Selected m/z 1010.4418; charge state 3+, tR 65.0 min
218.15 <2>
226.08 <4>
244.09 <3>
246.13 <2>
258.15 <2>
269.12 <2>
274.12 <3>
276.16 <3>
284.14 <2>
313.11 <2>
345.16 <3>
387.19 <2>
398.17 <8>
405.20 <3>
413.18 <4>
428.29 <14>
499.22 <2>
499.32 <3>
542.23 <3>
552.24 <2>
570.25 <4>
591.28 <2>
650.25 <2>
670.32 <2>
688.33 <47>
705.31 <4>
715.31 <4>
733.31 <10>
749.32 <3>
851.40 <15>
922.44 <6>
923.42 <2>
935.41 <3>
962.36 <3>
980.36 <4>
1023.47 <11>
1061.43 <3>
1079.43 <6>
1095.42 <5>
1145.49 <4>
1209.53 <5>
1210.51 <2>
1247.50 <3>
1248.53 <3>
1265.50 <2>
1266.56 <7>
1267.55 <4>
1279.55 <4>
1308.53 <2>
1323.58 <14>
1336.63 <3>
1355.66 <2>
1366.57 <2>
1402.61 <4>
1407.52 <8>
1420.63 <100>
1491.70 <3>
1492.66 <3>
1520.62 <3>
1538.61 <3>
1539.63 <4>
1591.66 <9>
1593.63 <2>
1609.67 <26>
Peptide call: ENSPDNEGHVWC[Carbamidomethyl]LAPGGGETAYPWEEK
Assignment confidence: confident
Also possible: none close
PTMs: carbamidomethylation on C12 | Elemental formula: C132H185N35O46S | Monoisotopic mass: 3028.2934 Da | Mass error: +3.4 ppm | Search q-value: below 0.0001 | Protein: Uncharacterized protein (SMACR_09044, A0A8S8ZI06) | Taxon: Sordaria macrospora | Order not shown by the fragments: E1-N2, S3-H9, C12-L13, G18-E19, E26-K27
Annotation:
b2-H2O+: 226.08
b2+: 244.09
internal C[Carbamidomethyl]L-CO: 246.13
y2-H2O+: 258.15
internal PGGG: 269.12
internal C[Carbamidomethyl]L: 274.12
y2+: 276.16
internal PW: 284.14
b3-H2O+: 313.11
internal C[Carbamidomethyl]LA: 345.16
y3-H2O+: 387.19
internal PGGGE: 398.17
y3+: 405.20
internal PWE: 413.18
internal PGGGET: 499.22
internal PWEE: 542.23
y4+: 591.28
internal PDNEGH: 650.25
y5-H2O+: 670.32
y5+: 688.33
y6+: 851.40
y7+: 922.44
b9-H2O+: 962.36
b9+: 980.36
y8+: 1023.47
b10-H2O+: 1061.43
b10+: 1079.43
y10+: 1209.53
b11-H2O+: 1247.50
y11-H2O+: 1248.53
b11+: 1265.50
y11+: 1266.56
y12+: 1323.58
y13-H2O+: 1402.61
b12-H2O+: 1407.52
y13+: 1420.63
y14+: 1491.70
b13-H2O+: 1520.62
b13+: 1538.61
b14-H2O+: 1591.66
b14+: 1609.67

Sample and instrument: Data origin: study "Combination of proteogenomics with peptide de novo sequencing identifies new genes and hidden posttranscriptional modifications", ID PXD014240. Species of origin: Sordaria macrospora. The sample: strain: R19027 (wild type); genotype: wild type; genome: PRJNA391581; material: mycelium; time: 7 days; medium: BMM liquid medium; method: trypsin digestion, pH 8. Protein cleavage by trypsin.